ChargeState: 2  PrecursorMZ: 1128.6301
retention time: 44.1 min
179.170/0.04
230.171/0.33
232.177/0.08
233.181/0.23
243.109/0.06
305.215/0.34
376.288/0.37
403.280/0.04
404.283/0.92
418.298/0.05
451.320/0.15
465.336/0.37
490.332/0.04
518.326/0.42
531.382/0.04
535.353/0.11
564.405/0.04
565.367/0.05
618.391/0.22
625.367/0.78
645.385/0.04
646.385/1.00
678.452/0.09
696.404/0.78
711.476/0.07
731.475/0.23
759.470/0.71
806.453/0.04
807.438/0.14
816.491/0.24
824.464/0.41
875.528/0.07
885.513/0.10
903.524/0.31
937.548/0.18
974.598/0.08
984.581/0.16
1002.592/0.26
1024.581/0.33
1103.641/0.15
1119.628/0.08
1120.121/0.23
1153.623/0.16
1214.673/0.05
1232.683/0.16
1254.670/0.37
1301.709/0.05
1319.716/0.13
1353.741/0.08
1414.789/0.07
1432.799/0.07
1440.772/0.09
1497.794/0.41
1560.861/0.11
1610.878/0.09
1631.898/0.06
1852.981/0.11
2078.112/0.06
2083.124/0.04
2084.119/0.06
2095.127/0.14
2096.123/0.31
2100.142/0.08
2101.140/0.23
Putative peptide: (tmtpro)-VNQIGSVTESLQAC(pam)K(tmtpro) [45%]; alternatively (tmtpro)-VNQIGSVTESIQAC(pam)K(tmtpro) [45%]
Mass alone cannot separate the I and L versions.
Identified fragments, taking the likeliest candidate:
- b3, 646.39
- b1, 404.28
- y3, 696.40
- y2, 625.37
- b4, 759.47
- b2, 518.33
- y11, 1497.79
- y4, 824.46
- a1, 376.29
- y8, 1254.67
- intact tag, 305.22
- y6, 1024.58
- b6, 903.52
- b7, 1002.59
- b5, 816.49
- parent-NH3^2, 1120.12
- a4, 731.48
- a3, 618.39
- y5, 937.55
- b9, 1232.68
- b7-H2O, 984.58
- y7, 1153.62
- b8, 1103.64
- y1, 451.32
- y4-NH3, 807.44
- b10, 1319.72
- b12, 1560.86
- y14, 1852.98
- b6-H2O, 885.51
- y10, 1440.77
- y12, 1610.88
- y9, 1353.74
- parent-H2O^2, 1119.63
- a7, 974.60
- b11-H2O, 1414.79
- b11, 1432.80
- a6, 875.53
- b13, 1631.90
- internal NQ, 243.11
- b10-H2O, 1301.71
- b9-H2O, 1214.67
- y4-H2O, 806.45
- a2, 490.33

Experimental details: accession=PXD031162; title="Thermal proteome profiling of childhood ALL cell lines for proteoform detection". Taxon: Homo sapiens. Conditions of this sample: material: cells; health: childhood B cell precursor acute lymphoblastic leukemia; extract: soluble protein after heat treatment; fraction: 56. The protease used was trypsin. MS2 spectra: HCD, acquired on Q Exactive HF.